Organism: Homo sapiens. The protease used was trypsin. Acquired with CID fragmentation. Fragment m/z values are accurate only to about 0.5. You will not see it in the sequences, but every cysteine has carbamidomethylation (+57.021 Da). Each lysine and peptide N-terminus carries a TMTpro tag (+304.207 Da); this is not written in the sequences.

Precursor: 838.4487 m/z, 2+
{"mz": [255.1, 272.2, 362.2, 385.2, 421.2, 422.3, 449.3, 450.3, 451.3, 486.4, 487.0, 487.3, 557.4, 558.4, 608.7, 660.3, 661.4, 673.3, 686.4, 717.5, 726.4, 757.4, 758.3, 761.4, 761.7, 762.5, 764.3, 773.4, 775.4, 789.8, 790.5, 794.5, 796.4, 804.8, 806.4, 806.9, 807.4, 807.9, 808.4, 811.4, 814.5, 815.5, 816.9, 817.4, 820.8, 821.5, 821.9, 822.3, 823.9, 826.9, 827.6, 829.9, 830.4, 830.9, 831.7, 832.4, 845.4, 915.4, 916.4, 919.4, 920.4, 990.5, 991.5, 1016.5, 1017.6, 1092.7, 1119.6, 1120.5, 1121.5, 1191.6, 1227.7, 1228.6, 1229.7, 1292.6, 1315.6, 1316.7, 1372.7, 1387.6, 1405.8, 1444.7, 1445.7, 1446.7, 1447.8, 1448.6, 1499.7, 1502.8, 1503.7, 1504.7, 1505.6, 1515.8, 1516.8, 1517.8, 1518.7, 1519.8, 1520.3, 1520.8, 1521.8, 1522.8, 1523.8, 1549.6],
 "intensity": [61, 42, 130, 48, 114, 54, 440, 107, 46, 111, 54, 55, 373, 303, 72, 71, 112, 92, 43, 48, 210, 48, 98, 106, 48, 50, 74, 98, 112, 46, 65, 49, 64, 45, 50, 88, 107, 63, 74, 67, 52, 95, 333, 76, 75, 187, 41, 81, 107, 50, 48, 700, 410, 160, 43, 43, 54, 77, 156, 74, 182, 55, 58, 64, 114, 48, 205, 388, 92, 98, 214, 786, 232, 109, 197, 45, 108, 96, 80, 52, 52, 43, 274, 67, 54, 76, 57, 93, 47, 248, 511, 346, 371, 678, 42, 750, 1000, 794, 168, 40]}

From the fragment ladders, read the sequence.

The precursor at m/z 838.4487 with charge 2+ has a neutral mass of 1674.883 Da.

Reading from the C-terminal end, the y series starts at water plus a proton (19.018):
y2 272.2: +253.2 = perhaps P + R (order unknown)
y3 385.2: +113.0 = L/I
y4 486.4: +101.2 = T
y5 557.4: +71.0 = A
y6 686.4: +129.0 = E
y7 757.4: +71.0 = A
y9 915.4: +158.0 = perhaps A + S, or G + T (order unknown)
y10 1016.5: +101.1 = T
y12 1227.7: +211.2 = perhaps N + P (order unknown)
Remaining mass between the last y ion and MH+: 448.2 = perhaps G + S, after taking off the terminal +304.21 (order unknown)

b ladder, read from the N-terminal end, beginning with a proton (1.007):
b1 362.2: +361.2 = G with the terminal +304.21
b2 449.3: +87.1 = S
b4 660.3: +211.0 = perhaps N + P (order unknown)
b5 761.4: +101.1 = T
b6 832.4: +71.0 = A
b7 919.4: +87.0 = S
b8 990.5: +71.1 = A
b9 1119.6: +129.1 = E

Result: GS[211.0 Da]TASAEATL[253.2 Da], incomplete where a mass is shown. L = Leu or Ile.

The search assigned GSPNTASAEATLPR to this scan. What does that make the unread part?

211.0 Da is PN, whose residues add up to 211.096.
253.2 Da is PR, whose residues add up to 253.154.
Its calculated mass is 1674.886 Da, and the precursor gives 1674.883.

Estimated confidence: 99%
Fragment matches: 449.3 [b2], 830.4 [precursor-NH3²⁺], 557.4 [y5], 1227.7 [y12], 1119.6 [b9], 362.2 [b1], 421.2 [a2], 486.4 [y4], 450.3 [b2 13C], 761.4 [b5], 1387.6 [b12-NH3], 815.5 [b6-NH3], 915.4 [y9], 919.4 [b7], 660.3 [b4], 1016.5 [y10], 255.1 [y2-NH3], 990.5 [b8], 814.5 [b6-H2O], 757.4 [y7], 385.2 [y3], 827.6 [y8-NH3], 686.4 [y6], 832.4 [b6], 272.2 [y2]